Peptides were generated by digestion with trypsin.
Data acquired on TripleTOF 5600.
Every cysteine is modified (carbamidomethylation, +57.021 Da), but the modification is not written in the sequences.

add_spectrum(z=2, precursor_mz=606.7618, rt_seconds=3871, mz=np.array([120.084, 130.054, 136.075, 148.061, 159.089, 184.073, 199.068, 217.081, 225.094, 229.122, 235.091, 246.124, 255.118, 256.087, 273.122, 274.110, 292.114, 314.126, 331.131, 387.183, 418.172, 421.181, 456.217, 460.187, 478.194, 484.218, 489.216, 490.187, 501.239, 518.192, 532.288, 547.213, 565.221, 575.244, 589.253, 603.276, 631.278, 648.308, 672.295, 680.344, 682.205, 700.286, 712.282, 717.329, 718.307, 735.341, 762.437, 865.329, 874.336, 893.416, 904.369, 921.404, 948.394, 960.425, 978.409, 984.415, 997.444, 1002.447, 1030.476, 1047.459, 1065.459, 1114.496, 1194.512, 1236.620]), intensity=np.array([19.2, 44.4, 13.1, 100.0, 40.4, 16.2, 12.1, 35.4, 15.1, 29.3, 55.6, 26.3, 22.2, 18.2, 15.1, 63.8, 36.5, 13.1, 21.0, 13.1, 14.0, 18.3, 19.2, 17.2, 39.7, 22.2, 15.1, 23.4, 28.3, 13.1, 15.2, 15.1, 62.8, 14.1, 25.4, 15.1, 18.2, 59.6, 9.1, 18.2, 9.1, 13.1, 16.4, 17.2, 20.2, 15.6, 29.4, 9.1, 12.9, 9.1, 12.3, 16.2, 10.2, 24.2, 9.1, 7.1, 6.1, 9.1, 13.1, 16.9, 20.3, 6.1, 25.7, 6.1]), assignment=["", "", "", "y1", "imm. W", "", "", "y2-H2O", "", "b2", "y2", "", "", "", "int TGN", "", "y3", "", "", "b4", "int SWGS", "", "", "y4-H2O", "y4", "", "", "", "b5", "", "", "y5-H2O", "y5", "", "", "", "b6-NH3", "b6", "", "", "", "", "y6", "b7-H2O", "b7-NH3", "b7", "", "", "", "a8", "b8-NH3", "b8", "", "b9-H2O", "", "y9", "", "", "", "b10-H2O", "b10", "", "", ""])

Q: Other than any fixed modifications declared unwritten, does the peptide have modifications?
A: Negative.

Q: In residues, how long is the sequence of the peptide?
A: Residue count: 11.

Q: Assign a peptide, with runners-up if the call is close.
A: LDTGNFSWGSE - firm

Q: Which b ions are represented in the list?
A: b2, b4, b5, b6, b7, b8 and b10.

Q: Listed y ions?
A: y1, y2, y3, y4, y5, y6 and y9.

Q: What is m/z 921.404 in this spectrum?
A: m/z 921.404 is identified as b8, representing the first 8 residues (LDTGNFSW), charge 1+.

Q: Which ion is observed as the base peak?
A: The m/z 148.061 peak is y1, meaning the last residue (E), charge 1+.